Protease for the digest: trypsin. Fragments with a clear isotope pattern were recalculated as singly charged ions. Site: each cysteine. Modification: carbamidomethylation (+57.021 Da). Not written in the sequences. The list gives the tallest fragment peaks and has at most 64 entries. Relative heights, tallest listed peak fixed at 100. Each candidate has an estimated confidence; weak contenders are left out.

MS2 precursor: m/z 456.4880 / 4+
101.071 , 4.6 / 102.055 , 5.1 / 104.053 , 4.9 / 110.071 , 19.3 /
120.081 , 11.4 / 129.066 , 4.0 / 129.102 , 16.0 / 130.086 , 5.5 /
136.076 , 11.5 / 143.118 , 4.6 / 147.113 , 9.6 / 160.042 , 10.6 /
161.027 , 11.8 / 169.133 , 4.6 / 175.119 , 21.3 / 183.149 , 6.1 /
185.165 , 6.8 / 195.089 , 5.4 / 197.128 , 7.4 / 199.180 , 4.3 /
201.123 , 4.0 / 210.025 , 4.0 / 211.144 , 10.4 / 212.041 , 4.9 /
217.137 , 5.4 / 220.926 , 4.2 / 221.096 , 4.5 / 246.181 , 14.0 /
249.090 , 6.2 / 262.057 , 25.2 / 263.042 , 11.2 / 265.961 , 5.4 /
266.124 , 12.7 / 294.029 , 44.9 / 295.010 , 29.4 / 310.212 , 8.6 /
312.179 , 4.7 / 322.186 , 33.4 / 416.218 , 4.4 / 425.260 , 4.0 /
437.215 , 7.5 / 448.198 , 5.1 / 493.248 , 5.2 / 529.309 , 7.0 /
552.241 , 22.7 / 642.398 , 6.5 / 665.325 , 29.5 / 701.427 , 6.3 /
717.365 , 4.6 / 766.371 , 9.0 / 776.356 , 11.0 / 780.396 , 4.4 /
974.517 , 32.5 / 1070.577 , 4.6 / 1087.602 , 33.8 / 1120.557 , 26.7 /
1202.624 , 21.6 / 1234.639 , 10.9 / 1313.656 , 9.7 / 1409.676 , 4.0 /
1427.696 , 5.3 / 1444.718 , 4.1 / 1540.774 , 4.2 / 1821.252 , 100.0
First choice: AGHINQDLTRYELHR
Estimated confidence: 0.99
PTMs: none
Elemental formula: C78H123N27O24
Mass error: -0.3 ppm
Explained intensity: 27%
Cleavages seen: 11 of 14
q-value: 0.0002
Residues whose order the peaks leave open: A1-G2, T9-R10, Y11-E12
Assignments: 101.07 (a2) | 102.06 (immonium E) | 110.07 (immonium H) | 129.07 (b2) | 136.08 (immonium Y) | 175.12 (y1) | 266.12 (b3) | 312.18 (y2) | 425.26 (y3) | 493.25 (b5) | 717.37 (y5) | 974.52 (y7) | 1070.58 (y8-NH3) | 1087.60 (y8) | 1202.62 (y9) | 1313.66 (y10-NH3) | 1427.70 (y11-NH3) | 1444.72 (y11) | 1540.77 (y12-NH3)